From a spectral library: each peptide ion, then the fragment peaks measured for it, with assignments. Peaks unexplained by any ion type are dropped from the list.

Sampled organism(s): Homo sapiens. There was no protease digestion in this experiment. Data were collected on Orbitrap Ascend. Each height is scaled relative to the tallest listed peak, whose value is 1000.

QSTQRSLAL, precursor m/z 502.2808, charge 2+
132.102 | 271 (y1),
203.139 | 338 (y2),
670.327 | 236 (b6-18),
671.312 | 359 (b6-17),
783.412 | 340 (b7-18),
784.394 | 1000 (b7-17),
788.463 | 587 (y7),
801.421 | 307 (b7),
854.449 | 674 (b8-18),
855.432 | 830 (b8-17),
872.460 | 417 (b8),
875.499 | 438 (y8)
Probability: 0.99